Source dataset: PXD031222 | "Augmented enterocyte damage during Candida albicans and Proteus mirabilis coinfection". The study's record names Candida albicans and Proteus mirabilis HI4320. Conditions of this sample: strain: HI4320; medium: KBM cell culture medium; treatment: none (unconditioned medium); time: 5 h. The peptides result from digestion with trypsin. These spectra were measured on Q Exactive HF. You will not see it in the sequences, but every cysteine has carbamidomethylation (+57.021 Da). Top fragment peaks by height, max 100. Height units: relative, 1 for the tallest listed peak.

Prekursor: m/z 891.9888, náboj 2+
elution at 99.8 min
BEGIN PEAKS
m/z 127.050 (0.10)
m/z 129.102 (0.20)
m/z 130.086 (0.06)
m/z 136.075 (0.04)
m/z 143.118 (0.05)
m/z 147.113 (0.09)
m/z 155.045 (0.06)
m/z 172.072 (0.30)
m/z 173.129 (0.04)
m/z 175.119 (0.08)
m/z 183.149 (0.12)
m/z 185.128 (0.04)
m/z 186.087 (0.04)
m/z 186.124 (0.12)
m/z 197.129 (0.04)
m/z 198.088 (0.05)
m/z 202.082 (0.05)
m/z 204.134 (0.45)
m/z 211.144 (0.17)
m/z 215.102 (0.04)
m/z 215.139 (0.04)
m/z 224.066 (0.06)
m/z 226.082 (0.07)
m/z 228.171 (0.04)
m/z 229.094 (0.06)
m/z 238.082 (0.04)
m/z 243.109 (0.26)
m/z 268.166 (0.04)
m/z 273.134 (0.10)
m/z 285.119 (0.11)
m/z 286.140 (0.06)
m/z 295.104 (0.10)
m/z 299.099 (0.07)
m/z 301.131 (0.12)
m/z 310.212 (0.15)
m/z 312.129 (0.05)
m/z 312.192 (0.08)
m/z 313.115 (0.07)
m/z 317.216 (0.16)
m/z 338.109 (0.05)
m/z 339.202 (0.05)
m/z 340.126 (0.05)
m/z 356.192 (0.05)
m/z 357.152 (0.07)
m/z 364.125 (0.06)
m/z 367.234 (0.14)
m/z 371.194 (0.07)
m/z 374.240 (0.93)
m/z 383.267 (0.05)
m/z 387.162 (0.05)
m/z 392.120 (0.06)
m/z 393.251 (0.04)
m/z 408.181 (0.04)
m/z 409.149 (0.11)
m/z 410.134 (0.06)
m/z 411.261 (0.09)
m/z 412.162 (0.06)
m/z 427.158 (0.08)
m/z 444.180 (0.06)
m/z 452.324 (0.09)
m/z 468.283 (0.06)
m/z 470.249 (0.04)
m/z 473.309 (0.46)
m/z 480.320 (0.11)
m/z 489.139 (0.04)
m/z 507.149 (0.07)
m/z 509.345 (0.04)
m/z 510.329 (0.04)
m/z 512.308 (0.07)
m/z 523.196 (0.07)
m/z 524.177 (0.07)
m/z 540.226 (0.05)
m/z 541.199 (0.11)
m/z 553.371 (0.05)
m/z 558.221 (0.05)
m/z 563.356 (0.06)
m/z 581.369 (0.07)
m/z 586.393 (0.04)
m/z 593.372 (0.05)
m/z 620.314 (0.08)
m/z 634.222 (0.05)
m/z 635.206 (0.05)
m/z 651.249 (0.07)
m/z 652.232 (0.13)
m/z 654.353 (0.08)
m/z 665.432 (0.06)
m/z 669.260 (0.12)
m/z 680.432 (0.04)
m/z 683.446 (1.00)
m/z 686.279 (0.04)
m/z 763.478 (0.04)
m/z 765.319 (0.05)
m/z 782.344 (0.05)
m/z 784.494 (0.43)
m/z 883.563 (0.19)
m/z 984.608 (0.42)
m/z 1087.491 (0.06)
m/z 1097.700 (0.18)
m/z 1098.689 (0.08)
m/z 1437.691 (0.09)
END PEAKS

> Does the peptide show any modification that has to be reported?
None.

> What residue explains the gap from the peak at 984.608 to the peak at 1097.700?
Gap: 113.092 | Match: leucine or isoleucine (L/I) | Residue mass: 113.084

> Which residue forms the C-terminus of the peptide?
Lysine (K).

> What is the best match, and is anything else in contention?
GNASNNQLTVTPLVGLGK (confident, 99%)

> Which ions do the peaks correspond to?
147.113 [y1+], 204.134 [y2+], 317.216 [y3+], 374.240 [y4+], 473.309 [y5+], 586.393 [y6+], 683.446 [y7+], 784.494 [y8+], 883.563 [y9+], 984.608 [y10+], 1097.700 [y11+], 172.072 [b2+], 243.109 [b3+], 444.180 [b5+], 558.221 [b6+], 686.279 [b7+], 129.102 [y1-H2O+], 130.086 [y1-NH3+], 186.124 [y2-H2O+], 155.045 [b2-NH3+], 226.082 [b3-NH3+], 312.129 [b4-H2O+], 313.115 [b4-NH3+], 427.158 [b5-NH3+], 541.199 [b6-NH3+], 669.260 [b7-NH3+], 782.344 [b8-NH3+], 183.149 [PL-CO internal], 186.087 [NA internal], 197.129 [LT-H2O internal], 202.082 [SN internal], 211.144 [PL internal], 215.139 [LT internal], 229.094 [NN internal], 310.212 [PLV internal], 312.192 [TPL internal], 356.192 [NQL internal], 357.152 [NNQ internal], 367.234 [PLVG internal], 383.267 [LVGL internal], 387.162 [NASN internal], 411.261 [VTPL internal], 480.320 [PLVGL internal]

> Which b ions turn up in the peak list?
b2, b3, b5, b6 and b7.